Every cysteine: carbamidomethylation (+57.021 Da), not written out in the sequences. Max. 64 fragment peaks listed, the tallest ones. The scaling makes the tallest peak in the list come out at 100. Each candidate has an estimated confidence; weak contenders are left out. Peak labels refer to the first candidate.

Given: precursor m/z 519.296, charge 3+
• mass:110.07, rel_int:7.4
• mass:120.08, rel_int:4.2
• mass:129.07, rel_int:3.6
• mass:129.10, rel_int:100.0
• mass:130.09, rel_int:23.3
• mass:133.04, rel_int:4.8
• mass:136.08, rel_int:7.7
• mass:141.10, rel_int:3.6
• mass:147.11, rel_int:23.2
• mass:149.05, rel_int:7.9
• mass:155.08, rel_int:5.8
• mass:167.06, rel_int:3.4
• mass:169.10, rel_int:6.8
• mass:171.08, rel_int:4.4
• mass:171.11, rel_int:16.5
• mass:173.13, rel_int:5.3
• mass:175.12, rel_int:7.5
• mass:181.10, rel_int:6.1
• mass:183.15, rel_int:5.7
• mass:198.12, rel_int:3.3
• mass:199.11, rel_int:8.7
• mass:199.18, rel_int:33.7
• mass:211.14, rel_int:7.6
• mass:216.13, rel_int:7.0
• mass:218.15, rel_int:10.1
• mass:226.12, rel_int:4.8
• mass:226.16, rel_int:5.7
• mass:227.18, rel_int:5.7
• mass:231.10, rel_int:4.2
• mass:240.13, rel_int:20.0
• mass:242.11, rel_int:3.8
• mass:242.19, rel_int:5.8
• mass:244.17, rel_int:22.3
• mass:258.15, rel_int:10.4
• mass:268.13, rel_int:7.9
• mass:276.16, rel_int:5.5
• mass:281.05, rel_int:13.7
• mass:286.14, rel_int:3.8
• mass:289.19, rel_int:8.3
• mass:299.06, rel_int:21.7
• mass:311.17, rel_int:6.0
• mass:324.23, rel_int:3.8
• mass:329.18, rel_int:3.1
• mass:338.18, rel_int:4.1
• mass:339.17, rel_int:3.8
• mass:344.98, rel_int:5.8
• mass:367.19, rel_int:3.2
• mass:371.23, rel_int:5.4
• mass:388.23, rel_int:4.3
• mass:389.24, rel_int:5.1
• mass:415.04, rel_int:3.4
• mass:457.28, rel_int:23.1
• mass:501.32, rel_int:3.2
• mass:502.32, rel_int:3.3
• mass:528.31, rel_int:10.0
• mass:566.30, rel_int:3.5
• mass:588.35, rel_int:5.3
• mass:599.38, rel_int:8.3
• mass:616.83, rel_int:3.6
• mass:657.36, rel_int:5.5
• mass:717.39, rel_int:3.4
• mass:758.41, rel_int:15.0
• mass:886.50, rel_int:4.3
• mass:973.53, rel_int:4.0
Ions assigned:
  147.11 y1 +K
  218.15 y2 +A
  289.19 y3 +A
  457.28 y5 +PA
  528.31 y6 +A
  657.36 y7 +E
  329.18 y7 2+
  758.41 y8 +T
  886.50 y9 +K
  973.53 y10 +S
  566.30 y12 2+ +SA
  616.83 y13 2+ +T
  227.18 b2 +II
  324.23 b3 +P
  129.10 y1-H2O
  130.09 y1-NH3
  199.18 a2
  240.13 int. APA
  268.13 int. PTS-H2O
  286.14 int. PTS
  311.17 int. APAA
Suggested sequence: IIPTSASKTEAPAAAK, confident
Mods: none | Matched intensity: 53% | Cleavages seen: 12 of 15 | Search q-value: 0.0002 | Residues the ladder does not order: S5-A6, P12-A13

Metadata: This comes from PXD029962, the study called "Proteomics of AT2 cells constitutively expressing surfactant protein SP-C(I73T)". The sample was sourced from Mus musculus. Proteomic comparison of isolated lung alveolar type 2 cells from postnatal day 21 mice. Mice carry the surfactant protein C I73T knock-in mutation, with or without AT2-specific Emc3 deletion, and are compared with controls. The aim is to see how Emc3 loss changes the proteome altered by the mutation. Experimental condition: strain: C57BL/6J; material: isolated lung alveolar type 2 cells; genotype: Sftpc I73T knock-in with Emc3 deletion in AT2 cells (I73T/CreERT;Emc3 flox/flox). The peptides come from proteins digested with trypsin. Spectra were recorded on Q Exactive HF using HCD fragmentation.